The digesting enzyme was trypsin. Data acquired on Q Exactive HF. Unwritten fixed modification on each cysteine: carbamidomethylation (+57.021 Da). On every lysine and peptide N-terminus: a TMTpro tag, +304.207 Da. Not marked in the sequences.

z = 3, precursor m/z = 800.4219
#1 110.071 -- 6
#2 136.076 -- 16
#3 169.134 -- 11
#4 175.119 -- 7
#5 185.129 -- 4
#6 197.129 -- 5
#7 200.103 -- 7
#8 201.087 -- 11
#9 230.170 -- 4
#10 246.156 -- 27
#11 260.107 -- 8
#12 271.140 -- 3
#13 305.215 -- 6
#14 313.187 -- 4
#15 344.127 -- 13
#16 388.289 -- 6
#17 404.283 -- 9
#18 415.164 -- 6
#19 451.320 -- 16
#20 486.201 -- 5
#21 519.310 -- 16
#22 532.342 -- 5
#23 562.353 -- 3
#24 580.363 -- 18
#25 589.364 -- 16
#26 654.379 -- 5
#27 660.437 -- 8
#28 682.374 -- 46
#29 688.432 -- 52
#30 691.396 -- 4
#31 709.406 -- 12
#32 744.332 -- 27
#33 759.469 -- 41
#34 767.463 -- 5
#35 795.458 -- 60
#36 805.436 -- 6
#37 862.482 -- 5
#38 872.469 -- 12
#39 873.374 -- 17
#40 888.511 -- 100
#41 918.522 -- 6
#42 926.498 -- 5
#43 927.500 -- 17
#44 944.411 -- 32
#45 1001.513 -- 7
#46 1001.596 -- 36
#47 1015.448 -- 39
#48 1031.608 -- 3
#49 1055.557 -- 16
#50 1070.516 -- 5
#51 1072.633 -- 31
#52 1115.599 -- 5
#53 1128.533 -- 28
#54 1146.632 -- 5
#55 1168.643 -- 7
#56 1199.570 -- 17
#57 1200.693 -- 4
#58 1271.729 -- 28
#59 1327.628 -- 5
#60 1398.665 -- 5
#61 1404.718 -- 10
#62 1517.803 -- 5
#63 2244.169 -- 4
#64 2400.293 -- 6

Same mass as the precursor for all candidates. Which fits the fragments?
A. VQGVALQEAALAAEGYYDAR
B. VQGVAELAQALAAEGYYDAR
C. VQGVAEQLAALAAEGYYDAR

B fits best. Matched b and y ion counts: 15 for A, 20 for B and 16 for C.

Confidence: 99%
Fragment ions:
175.119  y1
246.156  y2
744.332  y6
873.374  y7
944.411  y8
1015.448  y9
1128.533  y10
1199.570  y11
1327.628  y12
1398.665  y13
404.283  b1
532.342  b2
589.364  b3
688.432  b4
759.469  b5
888.511  b6
1001.596  b7
1072.633  b8
1200.693  b9
1271.729  b10
660.437  a4
185.129  internal LA
200.103  internal AQ
201.087  internal AE
271.140  internal AQA
313.187  internal LAQ
136.076  immonium Y
305.215  intact tag